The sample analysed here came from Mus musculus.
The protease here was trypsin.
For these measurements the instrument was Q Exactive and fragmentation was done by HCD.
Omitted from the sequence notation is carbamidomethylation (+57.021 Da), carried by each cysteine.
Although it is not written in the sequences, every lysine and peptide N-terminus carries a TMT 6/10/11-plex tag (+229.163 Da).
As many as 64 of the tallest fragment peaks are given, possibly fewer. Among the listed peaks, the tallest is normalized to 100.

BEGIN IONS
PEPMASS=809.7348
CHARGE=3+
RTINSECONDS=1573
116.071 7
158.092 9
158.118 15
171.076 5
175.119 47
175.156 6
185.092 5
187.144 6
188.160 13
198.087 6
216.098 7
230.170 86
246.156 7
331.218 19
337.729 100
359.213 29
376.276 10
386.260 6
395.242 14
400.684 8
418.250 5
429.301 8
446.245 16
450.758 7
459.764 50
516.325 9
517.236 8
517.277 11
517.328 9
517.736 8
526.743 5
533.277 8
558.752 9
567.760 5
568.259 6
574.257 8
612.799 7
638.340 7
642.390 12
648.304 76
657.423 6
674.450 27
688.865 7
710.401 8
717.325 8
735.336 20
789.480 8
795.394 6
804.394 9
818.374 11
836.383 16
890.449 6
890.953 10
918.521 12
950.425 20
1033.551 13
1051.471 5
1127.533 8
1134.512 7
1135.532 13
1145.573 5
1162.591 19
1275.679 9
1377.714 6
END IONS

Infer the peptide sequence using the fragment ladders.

A neutral mass of 2426.183 Da follows from the precursor at m/z 809.7348 with charge 3+.

Reading the y ions from the C-terminus, with water plus a proton (19.018) as the start:
y1 175.119: +156.101 = R
y2 246.156: +71.037 = A
y4 674.450: +428.294 = maybe A + K(+229.16); order not shown
y5 789.480: +115.030 = D
y6 918.521: +129.041 = E
y7 1033.551: +115.030 = D
y8 1162.591: +129.040 = E
y9 1275.679: +113.088 = L/I
The last y ion falls 1151.51 short of MH+, which corresponds to a gap, left open

b fragments, read from the N-terminus, starting with one proton (1.007):
b1 359.213: +358.206 = E with the terminal +229.16
b2 446.245: +87.032 = S
b3 533.277: +87.032 = S
b4 648.304: +115.027 = D
b5 735.336: +87.032 = S
b6 836.383: +101.047 = T
b7 950.425: +114.042 = N
b8 1051.471: +101.046 = T

Given the precursor mass, the b ion at 1051.471 and the y ion at 1275.679 break bonds that are 101.05 apart: T

These singly charged ions give only part of the sequence: ESSDSTNTTLEDED(428.294 Da)AR. L stands for leucine or isoleucine, which have the same mass.

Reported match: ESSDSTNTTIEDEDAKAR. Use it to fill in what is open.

The gap of 428.294 is AK[TMT6plex], calculated 428.295.
Whole peptide: calculated 2426.181 Da, measured 2426.183.

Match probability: 0.99
Peak identities:
175.119: y1
246.156: y2
674.450: y4
337.729: y4 2+
789.480: y5
395.242: y5 2+
918.521: y6
459.764: y6 2+
1033.551: y7
517.277: y7 2+
1162.591: y8
1275.679: y9
638.340: y9 2+
688.865: y10 2+
890.449: y14 2+
359.213: b1
446.245: b2
533.277: b3
648.304: b4
735.336: b5
836.383: b6
950.425: b7
1051.471: b8
158.092: y1-NH3
657.423: y4-NH3
450.758: y6-H2O 2+
1145.573: y8-NH3
717.325: b5-H2O
818.374: b6-H2O
1134.512: b9-H2O
331.218: a1
418.250: a2
198.087: internal TN-H2O
216.098: internal TN
429.301: internal AK
230.170: whole tag
890.953: y14 2+ iso1